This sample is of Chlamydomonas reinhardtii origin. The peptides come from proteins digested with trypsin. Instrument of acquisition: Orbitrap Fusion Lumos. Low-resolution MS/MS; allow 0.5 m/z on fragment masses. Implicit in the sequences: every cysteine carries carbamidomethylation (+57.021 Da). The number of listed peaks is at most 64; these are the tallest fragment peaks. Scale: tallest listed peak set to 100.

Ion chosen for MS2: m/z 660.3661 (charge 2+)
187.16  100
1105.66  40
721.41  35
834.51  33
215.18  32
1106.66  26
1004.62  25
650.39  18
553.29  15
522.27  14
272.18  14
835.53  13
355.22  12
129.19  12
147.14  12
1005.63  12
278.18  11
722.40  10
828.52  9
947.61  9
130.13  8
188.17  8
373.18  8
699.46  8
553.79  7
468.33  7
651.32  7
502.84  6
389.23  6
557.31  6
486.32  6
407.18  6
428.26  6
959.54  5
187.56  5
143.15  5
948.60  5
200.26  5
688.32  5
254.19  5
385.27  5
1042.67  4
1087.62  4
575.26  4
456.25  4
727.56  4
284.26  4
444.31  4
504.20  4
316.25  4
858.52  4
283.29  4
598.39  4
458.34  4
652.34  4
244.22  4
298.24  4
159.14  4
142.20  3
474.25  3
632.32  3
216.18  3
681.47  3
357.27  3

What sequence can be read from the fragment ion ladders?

Converting the precursor at m/z 660.3661 (2+) to neutral mass gives 1318.718 Da.

Take water plus a proton (19.018) as the start and read the y series from the C-terminus:
y1 147.14: +128.12 = K/Q
y2 278.18: +131.04 = M
y3 407.18: +129.00 = E
y4 522.27: +115.09 = D
y5 650.39: +128.12 = K/Q
y6 721.41: +71.02 = A
y7 834.51: +113.10 = L/I
y8 947.61: +113.10 = L/I
y9 1004.62: +57.01 = G
y10 1105.66: +101.04 = T
Difference between MH+ and the last y ion: 214.06 = a gap (could be D + V, or L/I + T, in either order)

b series, N-terminal end first, starting from the mass of a proton (1.007):
b2 215.18: +214.17 = a gap (could be D + V, or L/I + T, in either order)
b3 316.25: +101.07 = T
b4 373.18: +56.93 = G
b5 486.32: +113.14 = L/I
b 1042.67: +556.35 = an open gap
Remaining mass between the last b ion and MH+ - H2O: 259.04 = a gap (could be C(+57.02) + V, or K/Q + M, in either order)

These singly charged ions give only part of the sequence: <214.17>TGLLA(K/Q)DEM(K/Q). Mass does not tell L from I, so L stands for either.

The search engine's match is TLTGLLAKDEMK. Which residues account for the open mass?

TL accounts for the 214.17 gap (calc. 214.132).
Its calculated mass is 1318.717 Da, and the precursor gives 1318.718.

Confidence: near certain
Interpreted peaks:
| m/z | ion |
|---|---|
| 147.14 | y1 |
| 278.18 | y2 |
| 407.18 | y3 |
| 522.27 | y4 |
| 650.39 | y5 |
| 721.41 | y6 |
| 834.51 | y7 |
| 947.61 | y8 |
| 1004.62 | y9 |
| 502.84 | y9++ |
| 1105.66 | y10 |
| 553.29 | y10++ |
| 215.18 | b2 |
| 316.25 | b3 |
| 373.18 | b4 |
| 486.32 | b5 |
| 1042.67 | b10 |
| 129.19 | y1-H2O |
| 389.23 | y3-H2O |
| 504.20 | y4-H2O |
| 632.32 | y5-H2O |
| 1087.62 | y10-H2O |
| 298.24 | b3-H2O |
| 355.22 | b4-H2O |
| 468.33 | b5-H2O |
| 187.16 | a2 |
| 458.34 | a5 |
| 651.32 | y5 isotope |
| 722.40 | y6 isotope |
| 835.53 | y7 isotope |
| 948.60 | y8 isotope |
| 1005.63 | y9 isotope |
| 1106.66 | y10 isotope |